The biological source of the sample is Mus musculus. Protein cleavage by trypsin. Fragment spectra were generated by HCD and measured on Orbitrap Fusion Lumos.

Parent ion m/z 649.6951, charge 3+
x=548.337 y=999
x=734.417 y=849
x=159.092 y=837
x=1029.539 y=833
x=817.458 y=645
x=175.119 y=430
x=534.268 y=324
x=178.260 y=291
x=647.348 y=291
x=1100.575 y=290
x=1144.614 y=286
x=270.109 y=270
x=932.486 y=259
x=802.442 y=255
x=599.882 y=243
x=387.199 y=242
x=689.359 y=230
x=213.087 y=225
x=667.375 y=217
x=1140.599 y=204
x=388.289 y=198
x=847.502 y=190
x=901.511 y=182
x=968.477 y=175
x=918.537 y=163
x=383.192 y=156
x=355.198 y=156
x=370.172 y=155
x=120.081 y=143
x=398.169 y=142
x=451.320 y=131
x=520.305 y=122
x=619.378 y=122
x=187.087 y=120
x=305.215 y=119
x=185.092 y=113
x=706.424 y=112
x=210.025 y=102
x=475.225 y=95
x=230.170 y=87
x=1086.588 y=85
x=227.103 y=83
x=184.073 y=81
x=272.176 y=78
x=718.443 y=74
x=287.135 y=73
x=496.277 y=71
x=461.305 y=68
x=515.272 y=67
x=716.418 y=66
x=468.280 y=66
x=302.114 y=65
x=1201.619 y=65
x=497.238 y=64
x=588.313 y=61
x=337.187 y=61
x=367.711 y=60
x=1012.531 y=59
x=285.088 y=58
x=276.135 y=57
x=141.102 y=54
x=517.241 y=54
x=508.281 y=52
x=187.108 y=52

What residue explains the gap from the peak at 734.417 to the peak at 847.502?
The gap amounts to 113.085; the matching residue is leucine or isoleucine (L/I) at residue mass 113.084.

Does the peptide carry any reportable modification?
Yes, the peptide is modified: a TMTpro tag on K2.

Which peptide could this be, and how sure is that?
DK[TMTpro]WLAPDGLIFPDR
Confidence: 0.99

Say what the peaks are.
y1 +R	175.12
y3 +PD	387.20
y4 +F	534.27
y5 +I	647.35
y7 +GL	817.46
y8 +D	932.49
y9 +P	1029.54
y9 2+	515.27
y10 +A	1100.58
b2 +DK[TMTpro]	548.34
b3 +W	734.42
b3 2+	367.71
b4 +L	847.50
b5 +A	918.54
y3-NH3	370.17
y4-NH3	517.24
b5-NH3	901.51
a3	706.42
int PD-CO	185.09
int PD	213.09
int PDG	270.11
int PDGL	383.19
int PDGLI	496.28
imm F	120.08
imm W	159.09
intact tag	305.22